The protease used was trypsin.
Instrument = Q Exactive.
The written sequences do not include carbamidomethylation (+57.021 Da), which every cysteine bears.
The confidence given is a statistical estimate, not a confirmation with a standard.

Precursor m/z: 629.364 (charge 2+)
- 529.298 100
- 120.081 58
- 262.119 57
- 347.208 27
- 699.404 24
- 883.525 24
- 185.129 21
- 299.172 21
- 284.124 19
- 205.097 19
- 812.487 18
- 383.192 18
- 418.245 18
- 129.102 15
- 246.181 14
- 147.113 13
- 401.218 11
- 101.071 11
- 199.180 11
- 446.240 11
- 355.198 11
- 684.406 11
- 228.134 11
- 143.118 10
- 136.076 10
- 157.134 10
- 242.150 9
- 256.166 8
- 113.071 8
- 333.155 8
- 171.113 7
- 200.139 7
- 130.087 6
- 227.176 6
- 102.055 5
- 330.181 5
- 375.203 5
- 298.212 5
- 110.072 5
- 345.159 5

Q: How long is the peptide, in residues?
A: 13 residues long.

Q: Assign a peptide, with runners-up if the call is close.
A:
1) FGGLAIAVPGEVK: very strong, 99%

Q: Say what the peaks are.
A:
102.055	Imm-E
120.081	Imm-F
129.102	y1-H2O
130.087	y1-NH3
143.118	int GL-CO
147.113	y1
157.134	int LA-CO
171.113	int GL
185.129	int LA
205.097	b2
228.134	int GGL
242.150	int GLA
246.181	y2
256.166	int AIA
262.119	b3
284.124	int PGE
298.212	int LAI
299.172	int GGLA
347.208	a4
375.203	b4
383.192	int VPGE
418.245	a5
446.240	b5
529.298	y5
699.404	y7
812.487	y8
883.525	y9

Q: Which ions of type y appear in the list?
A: y1, y2, y5, y7, y8 and y9.